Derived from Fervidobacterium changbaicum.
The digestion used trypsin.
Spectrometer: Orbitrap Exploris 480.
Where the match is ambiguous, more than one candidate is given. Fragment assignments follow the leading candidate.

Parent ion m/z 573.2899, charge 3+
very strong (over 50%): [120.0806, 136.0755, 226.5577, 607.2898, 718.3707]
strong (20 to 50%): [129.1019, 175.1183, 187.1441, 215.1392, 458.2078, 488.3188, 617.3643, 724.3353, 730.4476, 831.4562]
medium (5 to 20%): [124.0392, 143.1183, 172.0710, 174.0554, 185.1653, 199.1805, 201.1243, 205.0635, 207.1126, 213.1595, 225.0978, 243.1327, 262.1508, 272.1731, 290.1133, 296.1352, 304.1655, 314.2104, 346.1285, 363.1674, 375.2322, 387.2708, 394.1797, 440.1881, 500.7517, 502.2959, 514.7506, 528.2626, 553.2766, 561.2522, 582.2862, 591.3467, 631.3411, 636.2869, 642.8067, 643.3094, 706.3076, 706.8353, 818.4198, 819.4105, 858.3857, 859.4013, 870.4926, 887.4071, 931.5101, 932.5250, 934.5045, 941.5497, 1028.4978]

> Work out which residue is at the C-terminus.
Arginine, i.e. R.

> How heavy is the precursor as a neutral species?
1716.848 Da, found by subtracting 1.00728 from the m/z and multiplying the difference by 3.

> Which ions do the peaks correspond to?
175.1183 is y1 | 387.2708 is y3 | 502.2959 is y4 | 631.3411 is y5 | 718.3707 is y6 | 831.4562 is y7 | 225.0978 is b2 | 440.1881 is b5 | 553.2766 is b6 | 724.3353 is b8 | 887.4071 is b9 | 859.4013 is a9 | 296.1352 is int. HSA | 136.0755 is imm. Y

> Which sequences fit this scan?
SHSAGIGNYLSEDIVR (prob. 99%)